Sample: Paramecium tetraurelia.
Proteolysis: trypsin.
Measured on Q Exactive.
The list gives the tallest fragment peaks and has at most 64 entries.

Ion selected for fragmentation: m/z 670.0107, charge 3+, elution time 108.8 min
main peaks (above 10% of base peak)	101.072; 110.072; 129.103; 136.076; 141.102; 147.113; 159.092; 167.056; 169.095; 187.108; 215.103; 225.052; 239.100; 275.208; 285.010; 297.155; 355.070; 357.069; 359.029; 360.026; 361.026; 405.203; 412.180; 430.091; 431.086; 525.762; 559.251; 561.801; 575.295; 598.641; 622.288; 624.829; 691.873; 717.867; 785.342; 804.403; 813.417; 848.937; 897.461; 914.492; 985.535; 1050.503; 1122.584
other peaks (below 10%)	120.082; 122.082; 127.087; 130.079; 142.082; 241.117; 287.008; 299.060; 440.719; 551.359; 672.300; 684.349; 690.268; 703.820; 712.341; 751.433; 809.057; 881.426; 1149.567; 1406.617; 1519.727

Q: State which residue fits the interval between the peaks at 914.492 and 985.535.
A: Gap 71.043: alanine (A), residue mass 71.037.

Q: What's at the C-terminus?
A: Lysine [K].

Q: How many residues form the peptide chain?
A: 17 amino acid residues.

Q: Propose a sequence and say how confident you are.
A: DVPAQDFIHAYAEYLKK (confidence 99%)

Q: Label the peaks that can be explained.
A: imm. Q = 101.072, imm. H = 110.072, imm. F = 120.082, y1-H2O = 129.103, imm. Y = 136.076, y1 = 147.113, a2 = 187.108, b2 = 215.103, y2 = 275.208, int. PAQ = 297.155, int. PAQD = 412.180, y4 = 551.359, int. PAQDF = 559.251, y9 2+ = 561.801, y15 3+ = 598.641, y11 2+ = 691.873, y6 = 751.433, y13-H2O 2+ = 804.403, y13 2+ = 813.417, y14 2+ = 848.937, y15 2+ = 897.461, y7 = 914.492, y8 = 985.535, y9 = 1122.584